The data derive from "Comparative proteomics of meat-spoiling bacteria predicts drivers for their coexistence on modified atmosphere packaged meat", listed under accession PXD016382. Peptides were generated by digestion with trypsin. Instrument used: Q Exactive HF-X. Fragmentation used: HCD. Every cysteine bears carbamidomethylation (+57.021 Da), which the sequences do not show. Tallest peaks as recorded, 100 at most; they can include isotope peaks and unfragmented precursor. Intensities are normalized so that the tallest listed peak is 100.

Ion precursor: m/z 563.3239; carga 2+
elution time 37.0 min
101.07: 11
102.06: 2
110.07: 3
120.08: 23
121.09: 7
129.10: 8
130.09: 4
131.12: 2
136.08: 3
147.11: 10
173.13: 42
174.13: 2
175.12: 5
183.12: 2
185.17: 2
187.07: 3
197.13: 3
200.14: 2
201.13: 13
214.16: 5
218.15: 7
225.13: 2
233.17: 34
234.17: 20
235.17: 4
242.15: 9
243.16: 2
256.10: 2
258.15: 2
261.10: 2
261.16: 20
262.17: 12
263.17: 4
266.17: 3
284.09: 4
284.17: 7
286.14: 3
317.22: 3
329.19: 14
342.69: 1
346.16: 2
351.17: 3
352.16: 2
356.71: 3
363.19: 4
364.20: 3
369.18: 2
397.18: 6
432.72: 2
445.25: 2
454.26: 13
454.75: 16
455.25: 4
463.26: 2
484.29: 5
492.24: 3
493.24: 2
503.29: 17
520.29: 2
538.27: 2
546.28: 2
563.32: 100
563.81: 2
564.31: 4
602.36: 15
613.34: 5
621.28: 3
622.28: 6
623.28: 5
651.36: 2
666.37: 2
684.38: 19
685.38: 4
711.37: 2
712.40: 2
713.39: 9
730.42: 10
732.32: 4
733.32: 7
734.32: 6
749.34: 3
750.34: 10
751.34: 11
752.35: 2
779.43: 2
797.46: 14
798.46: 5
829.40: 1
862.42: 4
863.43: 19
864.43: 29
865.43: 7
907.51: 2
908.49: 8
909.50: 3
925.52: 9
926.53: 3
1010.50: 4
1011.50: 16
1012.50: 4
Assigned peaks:
y1 147.11
y2 284.17
y4 484.29
y5 613.34
y6 684.38
y6^2 342.69
y7 797.46
y8 925.52
y8^2 463.26
b2 201.13
b3 329.19
y1-18 129.10
y1-17 130.09
y2-18 266.17
y6-18 666.37
y8-18 907.51
y8-17 908.49
y8-18^2 454.26
y8-17^2 454.75
b2-18 183.12
b7-18 711.37
a2 173.13
imm(Q) 101.07
imm(E) 102.06
imm(H) 110.07
a2 isotope 174.13
y8-17^2 isotope 455.25
y6 isotope 685.38
y7 isotope 798.46
y8-17 isotope 909.50
y8 isotope 926.53
Ranking: {"SIQIAESLHK": 0.99}
Mods: none | Calculated monoisotopic mass: 1124.6190 Da | Error: +12.7 ppm | Share of listed intensity explained: 31% | Bonds covered: 7 of 9 | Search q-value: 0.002 | Precursor neutral mass: 1124.633 Da | Residues whose order the peaks leave open: S1-I2, S7-L8